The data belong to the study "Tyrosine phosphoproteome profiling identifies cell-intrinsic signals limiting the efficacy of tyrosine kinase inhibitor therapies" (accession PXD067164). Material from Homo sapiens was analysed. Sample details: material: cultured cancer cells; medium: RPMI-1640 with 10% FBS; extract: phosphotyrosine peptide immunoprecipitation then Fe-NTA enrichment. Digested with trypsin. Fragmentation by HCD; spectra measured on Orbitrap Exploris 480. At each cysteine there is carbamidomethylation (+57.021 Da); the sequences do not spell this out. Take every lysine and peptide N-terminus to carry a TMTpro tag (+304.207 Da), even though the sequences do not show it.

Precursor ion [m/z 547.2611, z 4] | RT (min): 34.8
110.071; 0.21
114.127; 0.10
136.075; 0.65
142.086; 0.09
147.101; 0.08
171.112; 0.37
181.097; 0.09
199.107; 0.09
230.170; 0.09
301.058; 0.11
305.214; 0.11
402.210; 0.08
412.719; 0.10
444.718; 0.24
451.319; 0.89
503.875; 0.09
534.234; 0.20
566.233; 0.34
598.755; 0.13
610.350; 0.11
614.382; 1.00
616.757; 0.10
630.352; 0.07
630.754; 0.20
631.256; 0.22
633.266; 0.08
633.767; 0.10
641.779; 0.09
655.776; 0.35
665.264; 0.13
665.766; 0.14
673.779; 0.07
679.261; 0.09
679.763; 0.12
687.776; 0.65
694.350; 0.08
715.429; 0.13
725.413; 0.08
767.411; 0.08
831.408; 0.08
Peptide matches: {"M[+15.9949]QNHGY[+79.9663]ENPTYK": "99%"}
Formula: C80[13C]14H143N20[15N]4O31PS | Monoisotopic mass: 2185.0161 Da | Mass error: -0.3 ppm | Matched intensity: 72% | Bond coverage: 9 of 11 | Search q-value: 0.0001 | Protein: Amyloid beta precursor like protein 2 (APLP2, Q06481) | Position in protein: 745-756 | Species: Homo sapiens | Measured neutral mass: 2185.015 Da
Interpreted peaks:
m/z 614.382: y2
m/z 451.319: y1
m/z 687.776: b8^2
m/z 136.075: imm. Y
m/z 171.112: internal PT-CO
m/z 566.233: b6^2
m/z 444.718: b5^2
m/z 631.256: b7^2 isotope
m/z 110.071: imm. H
m/z 630.754: b7^2
m/z 715.429: y3
m/z 679.763: b8-NH3^2 isotope
m/z 301.058: internal GY[+79.9663]
m/z 305.214: whole tag
m/z 679.261: b8-NH3^2
m/z 199.107: internal PT
m/z 181.097: internal PT-H2O
m/z 694.350: b3
m/z 767.411: b4-CH4SO
m/z 831.408: b4
m/z 630.352: b3-CH4SO